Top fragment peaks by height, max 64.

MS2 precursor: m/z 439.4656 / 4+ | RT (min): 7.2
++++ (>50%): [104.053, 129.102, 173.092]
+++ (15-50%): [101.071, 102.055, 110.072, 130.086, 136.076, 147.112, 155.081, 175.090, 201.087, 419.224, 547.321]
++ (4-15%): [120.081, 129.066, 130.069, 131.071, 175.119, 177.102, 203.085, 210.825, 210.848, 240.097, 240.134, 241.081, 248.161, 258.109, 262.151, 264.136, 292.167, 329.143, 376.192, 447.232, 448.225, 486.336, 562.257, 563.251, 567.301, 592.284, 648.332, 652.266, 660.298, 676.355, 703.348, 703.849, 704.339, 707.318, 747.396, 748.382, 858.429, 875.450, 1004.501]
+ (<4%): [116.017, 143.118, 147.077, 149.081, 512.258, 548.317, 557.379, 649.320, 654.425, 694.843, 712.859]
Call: MAEQYKEQAEKGNTK [0.99]
Modified residues: none; Precursor error: +1.6 ppm; Cleavages seen: 10 of 14; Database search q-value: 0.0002; From protein: Myosin-11 (Myh11, O08638); Organism: Mus musculus
Peak labels:
ion	m/z
y1	147.112
y2	248.161
y4	419.224
y5	547.321
y6	676.355
y7	747.396
y8	875.450
y9	1004.501
y11^2	648.332
b2	203.085
y1-H2O	129.102
y1-NH3	130.086
y3-NH3^2	173.092
y8-NH3	858.429
y12-H2O^2	703.348
y12-NH3^2	703.849
b11-NH3^2	660.298
a2	175.090
internal AE	201.087
internal EQ-H2O	240.097
internal EQ	258.109
internal YK	292.167
internal AEQ	329.143
immonium Q	101.071
immonium E	102.055
immonium M	104.053
immonium Y	136.076

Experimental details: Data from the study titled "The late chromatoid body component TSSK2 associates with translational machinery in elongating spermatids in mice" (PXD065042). Taxonomy: Mus musculus. Testis lysate in 1% Triton X-100; co-IP with anti-TSSK2 or mouse IgG on Protein G Dynabeads; on-bead digestion; nano-LC C18 40 min gradient; Q Exactive HF DDA top-10 HCD; Mascot/Proteome Discoverer search. Experimental condition: strain: C57BL/6; material: testis lysate; treatment: anti-TSSK2 immunoprecipitation; extract: co-immunoprecipitation on Protein G beads. Proteins were digested with trypsin. The instrument in this experiment was Q Exactive HF; ions were fragmented by HCD.